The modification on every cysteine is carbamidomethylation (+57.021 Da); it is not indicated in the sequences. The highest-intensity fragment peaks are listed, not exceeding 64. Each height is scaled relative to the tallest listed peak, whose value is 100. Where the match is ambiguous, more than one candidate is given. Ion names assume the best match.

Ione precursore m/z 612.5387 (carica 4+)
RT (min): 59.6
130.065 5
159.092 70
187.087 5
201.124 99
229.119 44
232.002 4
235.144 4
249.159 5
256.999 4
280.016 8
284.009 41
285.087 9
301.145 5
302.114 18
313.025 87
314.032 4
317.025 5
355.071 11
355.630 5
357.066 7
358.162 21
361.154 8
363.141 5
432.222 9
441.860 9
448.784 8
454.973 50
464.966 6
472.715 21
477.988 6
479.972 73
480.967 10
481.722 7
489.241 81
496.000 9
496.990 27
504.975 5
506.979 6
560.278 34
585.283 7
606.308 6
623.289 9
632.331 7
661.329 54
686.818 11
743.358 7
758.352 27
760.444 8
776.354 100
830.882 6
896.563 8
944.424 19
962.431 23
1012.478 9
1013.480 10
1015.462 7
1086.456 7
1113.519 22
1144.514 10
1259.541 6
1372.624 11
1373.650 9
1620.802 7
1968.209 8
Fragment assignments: 432.222 (y3 +QER), 489.241 (y4 +G), 560.278 (y5 +A), 661.329 (y6 +T), 776.354 (y7 +D), 962.431 (y8 +W), 481.722 (y8(2+)), 229.119 (b2 +DL), 358.162 (b3 +E), 1012.478 (b9), 1113.519 (b10 +T), 1372.624 (b12 +MQ), 686.818 (b12(2+)), 743.358 (b13(2+) +I), 758.352 (y7-H2O), 472.715 (y8-H2O(2+)), 201.124 (a2), 302.114 (int(WD)), 361.154 (int(TMQ)), 159.092 (Imm-W), 1013.480 (b9+i)
Peptide matches: {"DLEVDGHFVTMQIWDTAGQER": "99%"}
Modifications: none
Chemical formula: C106H159N29O36S
Mass error: +1.4 ppm
Bonds covered: 11 of 20
Protein: Ras-related protein Rab-9A (RAB9A, P51151)
Residues: 48-68
Organism: Homo sapiens
Measured neutral mass: 2446.126 Da

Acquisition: Organism of origin: Homo sapiens. Cleavage enzyme: trypsin. These are HCD spectra.